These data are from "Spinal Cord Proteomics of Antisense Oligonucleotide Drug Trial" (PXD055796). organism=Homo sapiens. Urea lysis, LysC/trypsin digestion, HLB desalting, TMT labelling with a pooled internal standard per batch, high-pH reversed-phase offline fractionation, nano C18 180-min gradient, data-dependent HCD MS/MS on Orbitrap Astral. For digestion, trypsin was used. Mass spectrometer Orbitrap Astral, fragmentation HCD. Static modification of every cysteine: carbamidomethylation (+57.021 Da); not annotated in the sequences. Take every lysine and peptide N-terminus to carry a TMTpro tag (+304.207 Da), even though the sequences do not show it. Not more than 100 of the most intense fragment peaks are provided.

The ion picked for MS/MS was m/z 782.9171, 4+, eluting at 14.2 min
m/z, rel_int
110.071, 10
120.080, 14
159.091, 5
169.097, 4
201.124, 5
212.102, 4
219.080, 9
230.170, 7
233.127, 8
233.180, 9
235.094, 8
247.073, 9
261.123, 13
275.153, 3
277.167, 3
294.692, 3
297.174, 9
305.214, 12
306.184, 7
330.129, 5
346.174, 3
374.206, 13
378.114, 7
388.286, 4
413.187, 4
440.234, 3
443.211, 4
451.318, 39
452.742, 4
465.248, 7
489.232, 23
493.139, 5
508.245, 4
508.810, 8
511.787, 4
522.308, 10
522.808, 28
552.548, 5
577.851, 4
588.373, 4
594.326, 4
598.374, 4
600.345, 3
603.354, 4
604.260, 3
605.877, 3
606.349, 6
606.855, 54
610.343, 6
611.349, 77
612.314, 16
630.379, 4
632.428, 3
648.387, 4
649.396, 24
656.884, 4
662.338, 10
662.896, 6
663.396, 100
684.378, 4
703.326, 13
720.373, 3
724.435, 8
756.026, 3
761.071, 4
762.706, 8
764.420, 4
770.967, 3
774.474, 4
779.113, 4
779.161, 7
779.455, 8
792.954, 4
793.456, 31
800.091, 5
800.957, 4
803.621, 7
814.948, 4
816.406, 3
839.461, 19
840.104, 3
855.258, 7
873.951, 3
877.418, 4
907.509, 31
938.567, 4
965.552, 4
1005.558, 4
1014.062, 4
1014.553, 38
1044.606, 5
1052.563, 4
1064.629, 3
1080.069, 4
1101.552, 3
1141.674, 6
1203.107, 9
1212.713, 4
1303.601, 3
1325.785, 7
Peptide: CFKPALPYLDVDMMDICK
Chance of being right: 99%
PTMs: only the fixed ones | Molecular formula: C122[13C]21H229N25[15N]6O37S4 | Monoisotopic mass: 3127.6400 Da | Explained intensity: 66% | Bonds covered: 14 of 17 | Protein match: COP9 signalosome complex subunit 3 (COPS3, Q9UNS2) | Residues: 154-171 | Organism: Homo sapiens | Observed mass: 3127.639 Da
Ion assignments: [(120.080, "F immonium"), (169.097, "internal PA"), (219.080, "internal DM-CO"), (233.127, "internal PY-CO"), (247.073, "internal DM"), (261.123, "internal PY"), (305.214, "tag ion"), (306.184, "y2^2"), (330.129, "internal DVD"), (374.206, "internal LPY"), (378.114, "internal DMM"), (443.211, "internal LDVD"), (451.318, "y1"), (465.248, "b1"), (489.232, "internal PYLD"), (493.139, "internal DMMD"), (522.808, "b3^2"), (594.326, "y2-NH3"), (606.855, "b5^2"), (611.349, "y2"), (612.314, "b2"), (663.396, "b6^2"), (703.326, "internal PYLDVD"), (724.435, "y3"), (793.456, "b8^2"), (839.461, "y4"), (907.509, "b10^2"), (1005.558, "b12-H2O^2"), (1014.553, "b12^2"), (1044.606, "b3"), (1080.069, "b13^2"), (1101.552, "y6"), (1141.674, "b4"), (1203.107, "b15^2"), (1212.713, "b5"), (1325.785, "b6")]